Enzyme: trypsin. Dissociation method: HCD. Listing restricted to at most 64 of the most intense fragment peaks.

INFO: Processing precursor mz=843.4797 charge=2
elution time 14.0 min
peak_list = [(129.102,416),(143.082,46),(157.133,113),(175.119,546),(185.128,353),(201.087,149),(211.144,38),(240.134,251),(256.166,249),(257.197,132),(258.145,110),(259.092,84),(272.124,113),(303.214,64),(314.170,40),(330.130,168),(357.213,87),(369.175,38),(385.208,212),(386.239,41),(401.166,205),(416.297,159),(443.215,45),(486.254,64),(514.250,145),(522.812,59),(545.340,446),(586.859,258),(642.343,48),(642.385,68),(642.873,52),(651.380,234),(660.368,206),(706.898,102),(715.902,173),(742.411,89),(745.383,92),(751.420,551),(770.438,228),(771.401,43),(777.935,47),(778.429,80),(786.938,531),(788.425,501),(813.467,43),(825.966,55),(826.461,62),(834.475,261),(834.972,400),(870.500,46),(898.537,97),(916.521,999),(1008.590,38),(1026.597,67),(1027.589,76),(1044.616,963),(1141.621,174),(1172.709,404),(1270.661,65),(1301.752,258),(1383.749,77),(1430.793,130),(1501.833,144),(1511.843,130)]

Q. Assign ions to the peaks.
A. {"y1 +R": 175.119, "y2 +K": 303.214, "y3 +L": 416.297, "y4 +E": 545.340, "y5 +D": 660.368, "y6 +Q": 788.425, "y7 +K": 916.521, "y8 +K": 1044.616, "y8²⁺": 522.812, "y9 +K": 1172.709, "y9²⁺": 586.859, "y10 +E": 1301.752, "y10²⁺": 651.380, "y11 +E": 1430.793, "y11²⁺": 715.902, "y12 +A": 1501.833, "y12²⁺": 751.420, "y13²⁺ +A": 786.938, "b2 +IA": 185.128, "b3 +A": 256.166, "b4 +E": 385.208, "b5 +E": 514.250, "b6 +K": 642.343, "b7 +K": 770.438, "b8 +K": 898.537, "b9 +Q": 1026.597, "b10 +D": 1141.621, "b11 +E": 1270.661, "b12 +L": 1383.749, "b13 +K": 1511.843, "y6-NH3": 771.401, "y8-NH3": 1027.589, "y10-NH3²⁺": 642.873, "y11-H2O²⁺": 706.898, "y12-H2O²⁺": 742.411, "y13-H2O²⁺": 777.935, "y13-NH3²⁺": 778.429, "b9-H2O": 1008.590, "a2": 157.133, "a4": 357.213, "a5": 486.254, "prec-H2O²⁺": 834.475, "prec-NH3²⁺": 834.972, "AA internal": 143.082, "AE internal": 201.087, "EK-H2O internal": 240.134, "KK internal": 257.197, "EK internal": 258.145, "EE internal": 259.092, "AAE internal": 272.124, "AEE internal": 330.130, "EKK internal": 386.239, "AAEE internal": 401.166}

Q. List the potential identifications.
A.
  IAAEEKKKQDELKR (confidence 0.99)